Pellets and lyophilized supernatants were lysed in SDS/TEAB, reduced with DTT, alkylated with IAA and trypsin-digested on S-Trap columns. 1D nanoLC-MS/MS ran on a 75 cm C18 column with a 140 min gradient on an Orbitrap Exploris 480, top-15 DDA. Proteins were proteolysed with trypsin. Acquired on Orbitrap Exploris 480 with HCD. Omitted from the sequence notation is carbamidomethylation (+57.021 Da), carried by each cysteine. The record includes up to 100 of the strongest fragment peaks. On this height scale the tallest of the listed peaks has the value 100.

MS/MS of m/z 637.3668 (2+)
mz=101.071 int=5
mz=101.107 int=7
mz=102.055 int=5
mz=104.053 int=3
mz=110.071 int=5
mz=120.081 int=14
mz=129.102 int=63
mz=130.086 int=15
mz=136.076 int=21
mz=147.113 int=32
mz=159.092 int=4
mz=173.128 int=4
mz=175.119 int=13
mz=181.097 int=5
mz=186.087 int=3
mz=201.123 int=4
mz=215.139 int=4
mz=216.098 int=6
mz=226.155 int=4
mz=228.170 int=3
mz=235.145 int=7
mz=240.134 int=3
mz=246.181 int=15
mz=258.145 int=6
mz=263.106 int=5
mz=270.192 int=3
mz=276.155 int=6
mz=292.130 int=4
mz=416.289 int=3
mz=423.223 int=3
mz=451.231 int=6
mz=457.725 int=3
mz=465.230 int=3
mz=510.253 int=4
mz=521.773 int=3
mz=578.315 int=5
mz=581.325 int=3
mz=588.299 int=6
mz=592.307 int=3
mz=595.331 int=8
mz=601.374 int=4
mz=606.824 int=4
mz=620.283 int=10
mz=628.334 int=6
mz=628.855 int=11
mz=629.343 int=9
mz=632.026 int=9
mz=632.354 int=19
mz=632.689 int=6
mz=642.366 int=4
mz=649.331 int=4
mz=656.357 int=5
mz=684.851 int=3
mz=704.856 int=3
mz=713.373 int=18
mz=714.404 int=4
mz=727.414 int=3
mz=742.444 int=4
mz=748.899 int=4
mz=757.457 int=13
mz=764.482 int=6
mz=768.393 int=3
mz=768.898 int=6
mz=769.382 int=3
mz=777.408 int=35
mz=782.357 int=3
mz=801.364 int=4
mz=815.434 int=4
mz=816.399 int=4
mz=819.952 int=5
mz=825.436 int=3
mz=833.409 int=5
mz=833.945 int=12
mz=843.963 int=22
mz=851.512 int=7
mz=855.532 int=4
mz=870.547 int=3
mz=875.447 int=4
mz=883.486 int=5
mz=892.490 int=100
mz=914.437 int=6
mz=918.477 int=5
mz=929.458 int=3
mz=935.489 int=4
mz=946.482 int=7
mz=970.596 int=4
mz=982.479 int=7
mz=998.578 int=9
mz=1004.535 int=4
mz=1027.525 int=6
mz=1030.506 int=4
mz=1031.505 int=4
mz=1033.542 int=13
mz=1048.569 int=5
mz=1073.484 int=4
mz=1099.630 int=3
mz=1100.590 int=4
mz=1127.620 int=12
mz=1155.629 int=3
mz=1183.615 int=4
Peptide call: RLPVGIQSFEK
Match confidence: very high, 99%
Chemical formula: C58H96N16O16 | Theoretical neutral mass: 1272.7190 Da | Precursor error: +0.0 ppm | Backbone bonds with an ion: 5 of 10 | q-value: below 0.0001 | Source protein: Putative AAA-ATPase (BILFYP9_00017, A0A6N2QUE7) | Position in protein: 10-20 | Protein's organism: Bacteroides intestinalis | Residues whose order the peaks leave open: R1-L2, P3-Q7
Interpreted peaks:
147.113: y(1)
276.155: y(2)
423.223: y(3)
510.253: y(4)
1004.535: y(9)
270.192: b(2)
764.482: b(7)
851.512: b(8)
998.578: b(9)
1127.620: b(10)
129.102: y(1)-H2O
130.086: y(1)-NH3
258.145: y(2)-H2O
1100.590: y(10)-NH3
1099.630: a(10)
628.855: precursor-NH3²⁺
101.071: immonium Q
101.107: immonium K
102.055: immonium E
120.081: immonium F